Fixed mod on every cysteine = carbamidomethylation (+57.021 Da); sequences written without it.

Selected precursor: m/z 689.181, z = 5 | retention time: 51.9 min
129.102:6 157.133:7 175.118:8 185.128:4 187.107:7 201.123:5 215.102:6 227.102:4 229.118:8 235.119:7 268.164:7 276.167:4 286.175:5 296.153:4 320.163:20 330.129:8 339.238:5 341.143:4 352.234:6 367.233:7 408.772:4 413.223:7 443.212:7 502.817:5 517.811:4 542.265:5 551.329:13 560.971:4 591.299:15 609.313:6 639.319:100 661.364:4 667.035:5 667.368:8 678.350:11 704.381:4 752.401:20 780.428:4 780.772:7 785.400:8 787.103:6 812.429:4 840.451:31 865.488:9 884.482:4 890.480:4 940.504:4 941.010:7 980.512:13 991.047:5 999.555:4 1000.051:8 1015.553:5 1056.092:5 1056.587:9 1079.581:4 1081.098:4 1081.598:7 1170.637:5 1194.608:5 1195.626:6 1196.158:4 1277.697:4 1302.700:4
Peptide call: TRPPLLISLPQDFRQVSSVIDVDLLPETHR (confidence 90%)
Modifications: none
Chemical formula: C154H253N43O46
Share of listed intensity explained: 53%
Protein: Partitioning defective 6 homolog alpha (PARD6A, Q9NPB6)
Residues: 127-156
Fragment annotation: [(175.118, "y1"), (187.107, "int(VS)"), (201.123, "int(IS)"), (215.102, "int(DV)"), (227.102, "int(PE)"), (229.118, "int(ID)"), (320.163, "y5 2+"), (330.129, "int(DVD)"), (341.143, "int(PQD)"), (413.223, "y3"), (443.212, "int(IDVD)"), (542.265, "y4"), (639.319, "y5"), (704.381, "y18 3+"), (752.401, "y6"), (785.400, "y20 3+"), (840.451, "y15 2+"), (865.488, "y7"), (980.512, "y8"), (1079.581, "y9"), (1194.608, "y10")]

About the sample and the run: Species sampled: Homo sapiens. Proteins were cut into peptides with trypsin. Fragmentation | HCD.